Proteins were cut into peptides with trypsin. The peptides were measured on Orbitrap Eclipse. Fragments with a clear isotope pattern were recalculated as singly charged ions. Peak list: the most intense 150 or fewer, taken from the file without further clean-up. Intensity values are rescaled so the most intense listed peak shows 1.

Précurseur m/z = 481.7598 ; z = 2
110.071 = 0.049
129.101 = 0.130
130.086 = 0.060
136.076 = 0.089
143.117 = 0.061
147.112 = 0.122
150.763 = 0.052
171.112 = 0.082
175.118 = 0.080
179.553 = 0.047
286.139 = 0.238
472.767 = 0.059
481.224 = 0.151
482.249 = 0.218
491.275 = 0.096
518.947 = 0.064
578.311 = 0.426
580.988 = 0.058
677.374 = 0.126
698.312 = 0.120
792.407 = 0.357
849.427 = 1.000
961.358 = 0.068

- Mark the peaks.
  147.112 = y1; 491.275 = y5; 578.311 = y6; 677.374 = y7; 792.407 = y8; 849.427 = y9; 171.112 = b2; 286.139 = b3; 129.101 = y1-18; 130.086 = y1-17; 143.117 = a2

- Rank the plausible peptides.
  IGDVSSSAVK
Certainty: confident
Lower-ranked matches: -

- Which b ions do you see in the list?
  b2 and b3.

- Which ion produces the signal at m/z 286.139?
  m/z 286.139 represents b3, namely the first 3 residues (IGD), charge 1+.